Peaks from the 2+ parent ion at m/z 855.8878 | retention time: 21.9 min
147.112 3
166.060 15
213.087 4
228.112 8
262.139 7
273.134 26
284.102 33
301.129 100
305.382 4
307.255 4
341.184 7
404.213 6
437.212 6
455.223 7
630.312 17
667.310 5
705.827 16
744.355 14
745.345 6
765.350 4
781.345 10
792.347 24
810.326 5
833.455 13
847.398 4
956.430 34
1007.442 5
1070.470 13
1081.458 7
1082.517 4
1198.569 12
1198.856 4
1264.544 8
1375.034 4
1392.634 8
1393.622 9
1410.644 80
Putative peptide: YHPDKNPDNPEAADK
Estimated confidence: 0.99
Mods: none; Formula: C73H107N21O27; Monoisotopic mass: 1709.7645 Da; Explained intensity: 70%; Protein's organism: Homo sapiens; Neutral mass: 1709.761 Da
Assigned peaks: 147.112 -> y1+ | 262.139 -> y2+ | 404.213 -> y4+ | 630.312 -> y6+ | 744.355 -> y7+ | 956.430 -> y9+ | 1070.470 -> y10+ | 1198.569 -> y11+ | 1410.644 -> y13+ | 705.827 -> y13++ | 301.129 -> b2+ | 1081.458 -> b9+ | 1392.634 -> y13-H2O+ | 1393.622 -> y13-NH3+ | 765.350 -> y14-H2O++ | 273.134 -> a2+ | 213.087 -> int. PD | 341.184 -> int. PDK | 455.223 -> int. PDKN

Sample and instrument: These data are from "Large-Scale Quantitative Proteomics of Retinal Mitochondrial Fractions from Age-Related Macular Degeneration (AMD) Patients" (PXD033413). The sample was obtained from Homo sapiens. Sample details: material: retinal pigment epithelium, organelle-enriched fraction; clinical group: no AMD (Minnesota Grading System stage 1). Digestion was done with trypsin. The spectra were recorded on Orbitrap Fusion Lumos.